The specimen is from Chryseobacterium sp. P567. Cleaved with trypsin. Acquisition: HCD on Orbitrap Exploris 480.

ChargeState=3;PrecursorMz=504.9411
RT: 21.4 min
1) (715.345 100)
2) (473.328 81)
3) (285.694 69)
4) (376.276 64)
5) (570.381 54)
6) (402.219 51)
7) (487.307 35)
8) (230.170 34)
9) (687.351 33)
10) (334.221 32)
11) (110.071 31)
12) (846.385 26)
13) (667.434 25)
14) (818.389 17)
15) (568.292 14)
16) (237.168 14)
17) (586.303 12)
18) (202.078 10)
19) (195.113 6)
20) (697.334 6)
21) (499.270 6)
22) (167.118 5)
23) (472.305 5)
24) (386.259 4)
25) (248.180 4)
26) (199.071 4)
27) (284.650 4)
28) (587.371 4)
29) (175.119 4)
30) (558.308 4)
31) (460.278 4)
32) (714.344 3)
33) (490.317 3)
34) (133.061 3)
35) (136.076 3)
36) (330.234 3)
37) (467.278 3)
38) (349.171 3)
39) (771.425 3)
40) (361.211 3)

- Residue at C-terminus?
  K, that is, lysine.

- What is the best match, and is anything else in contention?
  (tmt)-GDPSEMPPPK(tmt)
Conf.: confident
Next best: -

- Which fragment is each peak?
  715.345 -> b5+, 473.328 -> y2+, 285.694 -> y3++, 376.276 -> y1+, 570.381 -> y3+, 402.219 -> b2+, 230.170 -> whole tag, 687.351 -> a5+, 334.221 -> y4++, 846.385 -> b6+, 667.434 -> y4+, 818.389 -> a6+, 568.292 -> b4-H2O+, 237.168 -> y2++, 586.303 -> b4+, 195.113 -> PP internal, 697.334 -> b5-H2O+, 499.270 -> b3+, 167.118 -> PP-CO internal, 558.308 -> a4+

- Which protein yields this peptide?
  Glucosidase (EU348_14800, A0A411DPU0, Chryseobacterium indologenes), residues 375 to 384.

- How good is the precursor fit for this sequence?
  From the calculated m/z, 504.9426, an error of -3.0 ppm follows.

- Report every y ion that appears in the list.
  y1, y2, y3 and y4.